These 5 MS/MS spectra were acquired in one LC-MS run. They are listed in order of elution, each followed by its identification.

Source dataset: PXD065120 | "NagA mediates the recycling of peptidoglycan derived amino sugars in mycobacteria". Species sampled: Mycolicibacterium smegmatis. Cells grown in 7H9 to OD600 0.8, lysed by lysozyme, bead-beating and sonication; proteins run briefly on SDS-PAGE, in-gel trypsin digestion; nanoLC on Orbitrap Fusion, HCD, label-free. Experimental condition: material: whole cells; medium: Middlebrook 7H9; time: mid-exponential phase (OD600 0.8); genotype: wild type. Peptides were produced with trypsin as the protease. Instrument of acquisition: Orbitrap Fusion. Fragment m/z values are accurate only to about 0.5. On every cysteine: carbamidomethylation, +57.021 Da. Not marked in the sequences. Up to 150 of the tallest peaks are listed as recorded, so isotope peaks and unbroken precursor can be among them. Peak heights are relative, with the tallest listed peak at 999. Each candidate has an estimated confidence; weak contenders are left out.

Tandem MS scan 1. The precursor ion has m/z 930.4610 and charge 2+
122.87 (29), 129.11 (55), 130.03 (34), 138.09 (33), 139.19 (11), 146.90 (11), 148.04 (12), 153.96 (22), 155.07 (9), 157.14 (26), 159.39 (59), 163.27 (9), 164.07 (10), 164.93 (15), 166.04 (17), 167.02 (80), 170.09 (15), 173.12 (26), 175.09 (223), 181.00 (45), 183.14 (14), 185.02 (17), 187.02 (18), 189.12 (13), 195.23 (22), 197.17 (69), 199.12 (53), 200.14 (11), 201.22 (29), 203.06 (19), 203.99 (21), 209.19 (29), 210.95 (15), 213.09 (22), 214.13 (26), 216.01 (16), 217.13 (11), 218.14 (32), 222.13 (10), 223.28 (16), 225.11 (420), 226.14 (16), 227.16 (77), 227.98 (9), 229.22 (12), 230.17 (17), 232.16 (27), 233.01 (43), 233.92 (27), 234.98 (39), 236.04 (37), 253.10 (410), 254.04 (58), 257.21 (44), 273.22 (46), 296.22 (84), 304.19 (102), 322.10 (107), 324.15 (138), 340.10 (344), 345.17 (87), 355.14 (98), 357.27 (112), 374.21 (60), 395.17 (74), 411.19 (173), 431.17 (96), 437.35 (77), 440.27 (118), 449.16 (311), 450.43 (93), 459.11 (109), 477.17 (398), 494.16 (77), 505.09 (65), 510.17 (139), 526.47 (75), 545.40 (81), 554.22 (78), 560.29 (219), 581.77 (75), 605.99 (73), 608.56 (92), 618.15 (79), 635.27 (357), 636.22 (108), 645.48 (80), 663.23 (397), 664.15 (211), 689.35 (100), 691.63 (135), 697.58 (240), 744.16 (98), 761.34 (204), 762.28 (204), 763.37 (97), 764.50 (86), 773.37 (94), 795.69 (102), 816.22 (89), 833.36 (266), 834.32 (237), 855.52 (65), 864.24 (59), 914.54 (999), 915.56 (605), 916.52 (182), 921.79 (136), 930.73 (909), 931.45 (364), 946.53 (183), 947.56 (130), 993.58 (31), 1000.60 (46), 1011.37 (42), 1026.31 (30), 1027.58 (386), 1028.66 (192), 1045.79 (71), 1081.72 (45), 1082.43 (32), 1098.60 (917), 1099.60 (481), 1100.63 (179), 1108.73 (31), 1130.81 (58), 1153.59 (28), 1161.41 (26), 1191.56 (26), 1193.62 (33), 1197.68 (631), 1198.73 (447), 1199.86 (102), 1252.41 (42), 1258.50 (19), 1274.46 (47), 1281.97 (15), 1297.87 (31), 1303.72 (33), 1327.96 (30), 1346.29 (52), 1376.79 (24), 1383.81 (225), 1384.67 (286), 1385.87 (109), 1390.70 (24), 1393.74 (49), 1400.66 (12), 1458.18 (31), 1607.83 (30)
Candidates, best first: {"HDSHWVALPQEGQTVR": "high"}
Chemical formula: C81H122N26O25 | Source protein: Polyphosphate kinase (ppk, A0QUZ3)
Labelled peaks: y1 = 175.09, y5 = 560.29, y6 = 689.35, y8 = 914.54, y9 = 1027.58, y10 = 1098.60, y11 = 1197.68, y12 = 1383.81, y14 = 1607.83, b2 = 253.10, b3 = 340.10, b4 = 477.17, b5 = 663.23, b6 = 762.28, b7 = 833.36, b8 = 946.53, y1-H2O = 157.14, y2-NH3 = 257.21, y3-H2O = 357.27, b2-H2O = 234.98, b3-H2O = 322.10, b4-H2O = 459.11, b10-H2O = 1153.59, a2 = 225.11, a4 = 449.16, a5 = 635.27, precursor-H2O++ = 921.79, b5 iso1 = 664.15, b6 iso1 = 763.37, y8 iso1 = 915.56, b8 iso1 = 947.56, y9 iso1 = 1028.66, y10 iso1 = 1099.60, y11 iso1 = 1198.73

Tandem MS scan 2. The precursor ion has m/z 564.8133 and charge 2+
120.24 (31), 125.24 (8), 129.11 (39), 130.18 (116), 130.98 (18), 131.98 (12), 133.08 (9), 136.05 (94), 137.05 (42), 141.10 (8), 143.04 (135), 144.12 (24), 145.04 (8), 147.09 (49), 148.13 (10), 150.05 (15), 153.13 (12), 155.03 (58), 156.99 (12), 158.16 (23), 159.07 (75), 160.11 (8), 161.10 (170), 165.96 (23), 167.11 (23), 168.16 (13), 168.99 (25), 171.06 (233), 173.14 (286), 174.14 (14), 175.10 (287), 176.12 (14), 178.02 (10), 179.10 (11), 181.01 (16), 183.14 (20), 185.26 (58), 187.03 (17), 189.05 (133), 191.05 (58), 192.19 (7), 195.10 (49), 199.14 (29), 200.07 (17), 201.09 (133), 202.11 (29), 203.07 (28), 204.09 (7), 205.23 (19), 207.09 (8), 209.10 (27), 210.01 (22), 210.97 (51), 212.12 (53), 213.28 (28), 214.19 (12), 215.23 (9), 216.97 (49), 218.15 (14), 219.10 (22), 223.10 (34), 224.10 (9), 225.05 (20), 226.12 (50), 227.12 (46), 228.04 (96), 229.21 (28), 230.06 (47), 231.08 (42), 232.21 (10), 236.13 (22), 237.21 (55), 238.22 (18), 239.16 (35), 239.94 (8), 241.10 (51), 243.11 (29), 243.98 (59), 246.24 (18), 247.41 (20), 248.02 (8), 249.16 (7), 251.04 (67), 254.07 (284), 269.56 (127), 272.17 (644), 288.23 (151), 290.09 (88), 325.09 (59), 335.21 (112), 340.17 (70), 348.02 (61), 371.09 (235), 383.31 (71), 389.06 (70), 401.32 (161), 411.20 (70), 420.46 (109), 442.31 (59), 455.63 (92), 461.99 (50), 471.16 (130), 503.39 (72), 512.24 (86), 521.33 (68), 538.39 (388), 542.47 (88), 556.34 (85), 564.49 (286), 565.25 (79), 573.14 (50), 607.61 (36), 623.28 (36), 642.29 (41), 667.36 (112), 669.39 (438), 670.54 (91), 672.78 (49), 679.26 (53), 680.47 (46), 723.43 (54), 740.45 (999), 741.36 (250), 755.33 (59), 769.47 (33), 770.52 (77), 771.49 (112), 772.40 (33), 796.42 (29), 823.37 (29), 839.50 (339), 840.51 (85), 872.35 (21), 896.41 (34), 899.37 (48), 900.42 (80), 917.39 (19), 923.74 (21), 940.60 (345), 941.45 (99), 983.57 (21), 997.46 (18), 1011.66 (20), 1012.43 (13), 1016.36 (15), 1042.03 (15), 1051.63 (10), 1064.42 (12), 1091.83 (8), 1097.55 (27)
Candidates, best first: {"STTVAMHLLR": "high"}
Chemical formula: C48H85N15O14S | Source protein: CinA-like protein (cinA, A0QY28)
Labelled peaks: y1 = 175.10, y2 = 288.23, y3 = 401.32, y4 = 538.39, y5 = 669.39, y5++ = 335.21, y6 = 740.45, y7 = 839.50, y7++ = 420.46, y8 = 940.60, b2 = 189.05, b3 = 290.09, y1-NH3 = 158.16, y3-H2O = 383.31, y6-NH3 = 723.43, b2-H2O = 171.06, b3-H2O = 272.17, b5-H2O = 442.31, b8-H2O = 823.37, a2 = 161.10, y6++ or b4-H2O = 371.09, y5 iso1 = 670.54, y6 iso1 = 741.36, y7 iso1 = 840.51, y8 iso1 = 941.45

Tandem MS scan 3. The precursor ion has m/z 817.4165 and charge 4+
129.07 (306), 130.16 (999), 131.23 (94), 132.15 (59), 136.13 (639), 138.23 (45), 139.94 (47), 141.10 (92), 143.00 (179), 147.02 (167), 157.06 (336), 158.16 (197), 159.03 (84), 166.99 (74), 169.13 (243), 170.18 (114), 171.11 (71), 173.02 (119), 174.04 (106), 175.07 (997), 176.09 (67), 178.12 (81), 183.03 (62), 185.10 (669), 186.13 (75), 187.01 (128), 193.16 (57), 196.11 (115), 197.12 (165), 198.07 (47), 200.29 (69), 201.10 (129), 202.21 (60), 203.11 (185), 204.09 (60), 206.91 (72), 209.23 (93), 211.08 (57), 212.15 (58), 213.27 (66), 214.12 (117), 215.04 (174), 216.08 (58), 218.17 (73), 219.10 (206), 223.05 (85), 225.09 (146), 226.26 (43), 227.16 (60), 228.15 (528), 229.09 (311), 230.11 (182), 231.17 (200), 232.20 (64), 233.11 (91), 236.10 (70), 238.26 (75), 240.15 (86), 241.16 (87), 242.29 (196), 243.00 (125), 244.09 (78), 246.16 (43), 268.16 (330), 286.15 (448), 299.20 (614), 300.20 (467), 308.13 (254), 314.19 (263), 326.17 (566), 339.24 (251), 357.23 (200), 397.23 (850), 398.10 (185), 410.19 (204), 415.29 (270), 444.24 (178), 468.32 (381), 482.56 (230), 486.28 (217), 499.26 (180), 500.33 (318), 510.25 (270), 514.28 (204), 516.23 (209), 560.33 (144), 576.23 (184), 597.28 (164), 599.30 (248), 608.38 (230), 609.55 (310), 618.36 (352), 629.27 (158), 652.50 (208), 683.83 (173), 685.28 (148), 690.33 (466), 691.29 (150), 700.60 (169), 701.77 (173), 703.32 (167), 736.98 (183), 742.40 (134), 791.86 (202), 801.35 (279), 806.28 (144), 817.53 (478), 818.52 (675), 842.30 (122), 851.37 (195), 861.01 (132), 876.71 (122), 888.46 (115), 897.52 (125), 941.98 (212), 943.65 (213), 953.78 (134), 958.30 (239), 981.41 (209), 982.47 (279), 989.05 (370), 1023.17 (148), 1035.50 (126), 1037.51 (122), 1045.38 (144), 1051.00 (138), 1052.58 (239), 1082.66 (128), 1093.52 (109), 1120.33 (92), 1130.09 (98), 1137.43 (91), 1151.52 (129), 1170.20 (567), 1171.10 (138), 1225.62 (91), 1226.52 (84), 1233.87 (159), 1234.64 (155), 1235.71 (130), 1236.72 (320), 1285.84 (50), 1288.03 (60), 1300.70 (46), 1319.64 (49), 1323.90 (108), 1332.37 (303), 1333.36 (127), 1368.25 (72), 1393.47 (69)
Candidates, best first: {"TTTTEAPVKHEYDRIPYLVAYQNNSTVR": "fairly high"}
Chemical formula: C144H224N40O47 | Source protein: Alpha/beta hydrolase fold protein (MSMEI_2029, I7FAC0)
Labelled peaks: y1 = 175.07, y5 = 576.23, y6 = 690.33, y8 = 981.41, y9 = 1052.58, y10 = 1151.52, y15++ = 897.52, y20++ = 1233.87, b2 = 203.11, b8 = 801.35, y1-H2O = 157.06, y3-H2O = 357.23, y4-H2O = 444.24, y9-NH3 = 1035.50, b2-H2O = 185.10, b3-H2O = 286.15, b5-H2O = 516.23, imm Y = 136.13, y6 iso1 = 691.29

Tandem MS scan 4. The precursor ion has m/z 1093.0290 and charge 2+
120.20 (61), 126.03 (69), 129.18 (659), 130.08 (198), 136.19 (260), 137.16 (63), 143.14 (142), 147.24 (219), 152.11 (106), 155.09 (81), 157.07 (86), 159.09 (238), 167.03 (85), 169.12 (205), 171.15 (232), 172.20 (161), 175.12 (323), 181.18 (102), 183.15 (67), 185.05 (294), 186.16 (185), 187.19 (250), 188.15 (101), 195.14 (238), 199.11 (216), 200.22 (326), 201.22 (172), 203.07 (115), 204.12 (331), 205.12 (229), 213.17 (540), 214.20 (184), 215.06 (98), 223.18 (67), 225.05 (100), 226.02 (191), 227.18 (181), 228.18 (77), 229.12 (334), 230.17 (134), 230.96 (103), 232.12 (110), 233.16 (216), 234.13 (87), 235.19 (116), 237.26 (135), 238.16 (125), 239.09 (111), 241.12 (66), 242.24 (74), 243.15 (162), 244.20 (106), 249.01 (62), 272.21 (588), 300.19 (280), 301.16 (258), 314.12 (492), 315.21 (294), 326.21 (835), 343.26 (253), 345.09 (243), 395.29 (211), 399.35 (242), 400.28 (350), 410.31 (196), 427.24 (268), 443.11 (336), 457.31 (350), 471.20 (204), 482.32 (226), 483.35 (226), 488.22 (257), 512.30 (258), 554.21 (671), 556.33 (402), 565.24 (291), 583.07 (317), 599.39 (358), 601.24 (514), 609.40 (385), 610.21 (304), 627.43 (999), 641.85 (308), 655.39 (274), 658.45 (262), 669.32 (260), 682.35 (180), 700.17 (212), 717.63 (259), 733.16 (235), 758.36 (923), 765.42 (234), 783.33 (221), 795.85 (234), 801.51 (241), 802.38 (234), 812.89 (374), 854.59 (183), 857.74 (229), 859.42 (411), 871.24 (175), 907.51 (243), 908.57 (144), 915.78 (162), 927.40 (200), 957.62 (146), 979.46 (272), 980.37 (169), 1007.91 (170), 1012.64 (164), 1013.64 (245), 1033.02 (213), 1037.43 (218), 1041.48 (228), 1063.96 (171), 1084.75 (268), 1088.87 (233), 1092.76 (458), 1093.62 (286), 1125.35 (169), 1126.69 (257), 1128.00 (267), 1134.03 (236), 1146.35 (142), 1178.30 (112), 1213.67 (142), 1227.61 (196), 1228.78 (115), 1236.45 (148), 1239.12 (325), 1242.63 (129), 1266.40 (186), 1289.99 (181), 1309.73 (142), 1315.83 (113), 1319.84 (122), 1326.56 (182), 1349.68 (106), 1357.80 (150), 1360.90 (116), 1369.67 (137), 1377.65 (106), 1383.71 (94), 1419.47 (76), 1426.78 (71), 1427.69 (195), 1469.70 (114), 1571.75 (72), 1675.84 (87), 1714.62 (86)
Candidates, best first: {"AKQEGIPDTESAVTPDLLDDA": "fairly high"}
Chemical formula: C92H149N23O38 | Source protein: Probable cell division protein WhiA (whiA, A0QWV9)
Labelled peaks: y2 = 205.12, y7 = 758.36, y8 = 859.42, b2 = 200.22, b4 = 457.31, b6 = 627.43, b12 = 1227.61, b14 = 1427.69, b2-NH3 = 183.15, b6-H2O = 609.40, b13-NH3 = 1309.73, a3 = 300.19, a6 = 599.39, b12 iso1 = 1228.78

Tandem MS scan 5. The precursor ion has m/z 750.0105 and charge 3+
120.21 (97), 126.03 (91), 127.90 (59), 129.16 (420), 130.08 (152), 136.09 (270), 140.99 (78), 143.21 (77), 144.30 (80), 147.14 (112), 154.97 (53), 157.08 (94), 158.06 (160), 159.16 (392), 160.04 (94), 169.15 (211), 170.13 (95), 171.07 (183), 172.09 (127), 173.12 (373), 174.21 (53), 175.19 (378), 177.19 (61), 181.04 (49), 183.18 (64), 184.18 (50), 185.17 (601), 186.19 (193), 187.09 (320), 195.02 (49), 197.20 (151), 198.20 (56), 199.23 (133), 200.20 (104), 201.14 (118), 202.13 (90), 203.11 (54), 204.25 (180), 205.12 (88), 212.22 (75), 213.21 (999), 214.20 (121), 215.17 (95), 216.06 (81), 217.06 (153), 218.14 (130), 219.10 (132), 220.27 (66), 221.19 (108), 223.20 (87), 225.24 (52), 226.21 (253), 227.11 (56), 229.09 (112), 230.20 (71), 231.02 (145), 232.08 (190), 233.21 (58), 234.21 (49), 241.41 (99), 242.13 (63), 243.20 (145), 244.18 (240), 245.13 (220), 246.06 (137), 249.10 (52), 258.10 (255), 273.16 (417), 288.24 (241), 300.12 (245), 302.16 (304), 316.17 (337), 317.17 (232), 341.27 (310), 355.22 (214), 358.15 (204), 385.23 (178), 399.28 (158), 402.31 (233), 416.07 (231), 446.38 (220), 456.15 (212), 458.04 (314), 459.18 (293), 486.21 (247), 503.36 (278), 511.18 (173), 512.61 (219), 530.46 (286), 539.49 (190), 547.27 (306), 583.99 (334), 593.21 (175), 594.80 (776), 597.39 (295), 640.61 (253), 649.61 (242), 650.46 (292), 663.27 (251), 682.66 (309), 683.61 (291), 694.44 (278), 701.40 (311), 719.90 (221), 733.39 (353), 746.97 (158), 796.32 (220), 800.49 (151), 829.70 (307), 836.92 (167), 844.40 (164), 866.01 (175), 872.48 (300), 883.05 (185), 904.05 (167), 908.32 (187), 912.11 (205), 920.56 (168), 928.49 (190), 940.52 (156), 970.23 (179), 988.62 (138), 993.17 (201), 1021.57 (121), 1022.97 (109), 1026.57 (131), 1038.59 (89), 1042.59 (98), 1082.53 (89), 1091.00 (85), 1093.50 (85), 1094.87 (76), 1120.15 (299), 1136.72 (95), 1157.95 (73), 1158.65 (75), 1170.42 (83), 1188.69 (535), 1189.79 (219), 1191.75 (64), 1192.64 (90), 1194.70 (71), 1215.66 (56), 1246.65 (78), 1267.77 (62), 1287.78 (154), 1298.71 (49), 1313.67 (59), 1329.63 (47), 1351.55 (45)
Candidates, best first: {"TGNRCCISAAPYRGVSCYR": "fairly high"}
Chemical formula: C91H146N32O29S3
Labelled peaks: y1 = 175.19, y11++ = 650.46, y16++ = 988.62, b2 = 159.16, b3 = 273.16, b11 = 1188.69, b11++ = 594.80, b12 = 1351.55, y8-H2O = 1042.59, b7-H2O = 844.40, imm Y = 136.09, b11 iso1 = 1189.79